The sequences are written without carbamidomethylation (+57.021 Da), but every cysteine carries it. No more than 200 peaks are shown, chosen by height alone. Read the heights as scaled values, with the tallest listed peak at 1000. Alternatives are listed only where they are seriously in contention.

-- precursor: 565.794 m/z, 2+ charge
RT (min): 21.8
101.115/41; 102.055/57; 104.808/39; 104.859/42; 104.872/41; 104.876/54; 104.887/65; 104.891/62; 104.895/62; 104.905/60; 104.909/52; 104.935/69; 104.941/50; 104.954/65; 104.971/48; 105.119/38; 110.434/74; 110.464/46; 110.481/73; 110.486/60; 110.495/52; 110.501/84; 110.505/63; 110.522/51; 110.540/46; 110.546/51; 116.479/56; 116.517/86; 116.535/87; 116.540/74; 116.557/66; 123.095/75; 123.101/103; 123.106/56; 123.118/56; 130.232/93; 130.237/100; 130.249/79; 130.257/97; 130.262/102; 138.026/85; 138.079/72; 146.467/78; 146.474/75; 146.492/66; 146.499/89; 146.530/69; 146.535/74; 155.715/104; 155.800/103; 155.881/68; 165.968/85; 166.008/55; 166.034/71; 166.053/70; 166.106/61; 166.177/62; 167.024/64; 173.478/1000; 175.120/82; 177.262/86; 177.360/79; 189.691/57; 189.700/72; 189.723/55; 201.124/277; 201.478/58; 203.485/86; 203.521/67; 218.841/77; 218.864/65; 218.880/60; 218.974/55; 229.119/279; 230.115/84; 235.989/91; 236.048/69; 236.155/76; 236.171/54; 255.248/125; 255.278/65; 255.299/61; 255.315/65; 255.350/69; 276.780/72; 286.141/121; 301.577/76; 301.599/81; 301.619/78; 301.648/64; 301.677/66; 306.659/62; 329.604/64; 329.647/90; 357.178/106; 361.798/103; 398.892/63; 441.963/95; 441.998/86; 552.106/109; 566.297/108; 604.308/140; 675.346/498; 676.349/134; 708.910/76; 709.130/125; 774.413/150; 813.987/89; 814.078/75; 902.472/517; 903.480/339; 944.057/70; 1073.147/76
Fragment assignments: y1 = 175.120, y5 = 604.308, y6 = 675.346, y7 = 774.413, y9 = 902.472, b2 = 229.119, b3 = 286.141, b4 = 357.178, a2 = 201.124, imm. E = 102.055, y6 13C = 676.349, y9 13C = 903.480
Peptide matches:
  VEGAVASVQDR, 0.99
PTMs: none | Formula: C46H79N15O18 | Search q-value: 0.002 | Organism: Nitratidesulfovibrio vulgaris | Neutral mass: 1129.573 Da | Specificity: one end was not made by the enzyme

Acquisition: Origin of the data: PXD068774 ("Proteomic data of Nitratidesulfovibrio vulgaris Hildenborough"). Sample origin: Nitratidesulfovibrio vulgaris str. Hildenborough. The study examines how the sulfonamide antibiotic sulfamethoxazole (SMX) affects the physiology and proteome of the sulfate-reducing bacterium Nitratidesulfovibrio vulgaris Hildenborough, which transforms SMX anaerobically. Triplicate cultures grown on hydrogen plus acetate with sulfate, with or without 100 µM SMX, and SMX cultures grown with lactate and sulfate were harvested in stationary phase for label-free shotgun proteomics. Experimental condition: strain: Hildenborough DSM 644; material: whole cell pellet; treatment: no sulfamethoxazole; dose: 0 µM; medium: hydrogen, acetate, sulfate; time: day 31, late stationary phase; extract: tryptic digest of crude extract. Cleaved with trypsin. Spectra from Orbitrap Fusion, fragmentation method HCD.